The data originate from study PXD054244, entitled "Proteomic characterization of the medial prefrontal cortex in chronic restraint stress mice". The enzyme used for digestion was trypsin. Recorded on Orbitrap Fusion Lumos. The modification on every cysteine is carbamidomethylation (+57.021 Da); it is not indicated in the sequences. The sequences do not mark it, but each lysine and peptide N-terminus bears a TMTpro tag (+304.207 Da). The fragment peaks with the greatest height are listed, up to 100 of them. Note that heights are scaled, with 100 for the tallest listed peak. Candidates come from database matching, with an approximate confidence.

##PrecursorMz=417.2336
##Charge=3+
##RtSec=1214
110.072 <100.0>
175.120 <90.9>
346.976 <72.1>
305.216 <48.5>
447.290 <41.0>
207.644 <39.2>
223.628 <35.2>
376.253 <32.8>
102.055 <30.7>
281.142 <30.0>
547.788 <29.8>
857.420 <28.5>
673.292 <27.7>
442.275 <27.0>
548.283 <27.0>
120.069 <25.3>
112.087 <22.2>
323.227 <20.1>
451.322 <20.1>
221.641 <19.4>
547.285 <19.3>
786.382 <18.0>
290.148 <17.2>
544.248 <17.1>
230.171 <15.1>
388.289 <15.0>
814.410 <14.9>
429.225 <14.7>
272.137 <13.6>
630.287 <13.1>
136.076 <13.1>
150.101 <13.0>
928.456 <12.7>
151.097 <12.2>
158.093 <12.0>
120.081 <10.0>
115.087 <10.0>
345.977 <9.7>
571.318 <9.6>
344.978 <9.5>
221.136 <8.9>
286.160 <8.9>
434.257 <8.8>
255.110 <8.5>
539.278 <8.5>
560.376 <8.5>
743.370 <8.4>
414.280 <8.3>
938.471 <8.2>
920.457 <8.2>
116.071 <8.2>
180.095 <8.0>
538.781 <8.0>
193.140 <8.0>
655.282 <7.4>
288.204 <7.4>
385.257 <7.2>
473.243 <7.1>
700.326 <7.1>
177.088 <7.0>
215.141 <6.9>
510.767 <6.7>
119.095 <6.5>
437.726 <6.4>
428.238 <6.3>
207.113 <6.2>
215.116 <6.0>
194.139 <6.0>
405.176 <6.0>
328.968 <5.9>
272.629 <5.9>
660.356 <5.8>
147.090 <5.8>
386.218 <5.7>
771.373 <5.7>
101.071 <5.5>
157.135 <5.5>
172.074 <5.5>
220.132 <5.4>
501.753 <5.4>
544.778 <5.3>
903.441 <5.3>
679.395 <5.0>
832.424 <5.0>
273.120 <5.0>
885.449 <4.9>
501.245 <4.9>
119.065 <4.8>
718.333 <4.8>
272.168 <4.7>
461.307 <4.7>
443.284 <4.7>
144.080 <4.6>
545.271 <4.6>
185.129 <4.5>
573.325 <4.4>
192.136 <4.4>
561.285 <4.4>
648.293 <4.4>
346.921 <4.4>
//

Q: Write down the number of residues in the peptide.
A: 8 residues long.

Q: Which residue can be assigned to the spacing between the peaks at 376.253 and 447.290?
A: The residue matching the gap of 71.037 is alanine (A), residue mass 71.037.

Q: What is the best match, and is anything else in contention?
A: {"AALEDRDR": 0.99}

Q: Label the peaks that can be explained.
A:
| m/z | ion |
|---|---|
| 175.120 | y1 |
| 290.148 | y2 |
| 223.628 | y3^2 |
| 281.142 | y4^2 |
| 437.726 | y7^2 |
| 376.253 | b1 |
| 447.290 | b2 |
| 560.376 | b3 |
| 158.093 | y1-17 |
| 272.137 | y2-18 |
| 273.120 | y2-17 |
| 428.238 | y3-18 |
| 429.225 | y3-17 |
| 215.116 | y3-17^2 |
| 544.248 | y4-17 |
| 272.629 | y4-17^2 |
| 673.292 | y5-17 |
| 786.382 | y6-17 |
| 857.420 | y7-17 |
| 102.055 | E immonium |
| 112.087 | R-17 immonium |
| 305.216 | whole tag |

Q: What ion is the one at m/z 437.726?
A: At m/z 437.726: y7^2, corresponding to the last 7 residues (ALEDRDR), charge 2+.

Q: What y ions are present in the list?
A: y1, y2, y3, y4 and y7.

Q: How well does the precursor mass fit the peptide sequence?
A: Using the theoretical m/z of 417.2322, one obtains an error of +3.4 ppm.